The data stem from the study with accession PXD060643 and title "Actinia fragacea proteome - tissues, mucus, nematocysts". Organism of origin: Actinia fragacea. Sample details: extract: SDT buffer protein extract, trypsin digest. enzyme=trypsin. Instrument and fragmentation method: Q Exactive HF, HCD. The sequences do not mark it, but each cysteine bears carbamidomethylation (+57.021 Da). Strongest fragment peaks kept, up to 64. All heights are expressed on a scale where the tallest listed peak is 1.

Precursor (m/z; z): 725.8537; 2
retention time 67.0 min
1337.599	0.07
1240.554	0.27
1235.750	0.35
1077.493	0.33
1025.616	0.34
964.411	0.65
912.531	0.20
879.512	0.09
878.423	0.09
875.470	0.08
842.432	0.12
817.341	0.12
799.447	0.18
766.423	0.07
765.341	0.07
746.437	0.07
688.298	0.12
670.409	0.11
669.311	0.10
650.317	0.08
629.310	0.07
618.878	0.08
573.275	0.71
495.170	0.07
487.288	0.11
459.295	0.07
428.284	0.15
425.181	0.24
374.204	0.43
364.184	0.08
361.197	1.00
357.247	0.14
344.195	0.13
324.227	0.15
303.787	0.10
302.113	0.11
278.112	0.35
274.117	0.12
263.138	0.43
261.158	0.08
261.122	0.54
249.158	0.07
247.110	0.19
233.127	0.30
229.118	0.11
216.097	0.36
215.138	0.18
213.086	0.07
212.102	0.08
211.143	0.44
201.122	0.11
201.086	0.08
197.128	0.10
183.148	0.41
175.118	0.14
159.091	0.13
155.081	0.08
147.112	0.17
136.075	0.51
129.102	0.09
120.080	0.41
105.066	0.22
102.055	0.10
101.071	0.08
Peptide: IPYIFEDPDWR
Certainty: confident, 99%
Could also be: none in contention
PTMs: none; Chemical formula: C70H95N15O19; Precursor mass error: -0.0 ppm; Intensity explained: 58%; Bonds covered: 9 of 10; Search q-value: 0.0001; Protein match: Protein HID1-like (LOC116308631, A0A6P8J5J1); Location: 105-115; Termini: one end was not made by the enzyme; Order not fixed by the main ion series: P8-D9
Marked peaks: {"imm E": 102.055, "imm F": 120.080, "imm Y": 136.075, "imm W": 159.091, "y1": 175.118, "a2": 183.148, "b2": 211.143, "internal DP": 213.086, "internal PY-CO": 233.127, "internal PY": 261.122, "internal IF": 261.158, "internal DW-CO": 274.117, "internal DW": 302.113, "y2": 361.197, "b3": 374.204, "a4": 459.295, "b4": 487.288, "y4": 573.275, "internal PYIFE": 650.317, "y10^2": 669.311, "y5": 688.298, "internal PYIFED": 765.341, "y6": 817.341, "b7": 878.423, "y7": 964.411, "y8": 1077.493, "y9": 1240.554, "y10": 1337.599}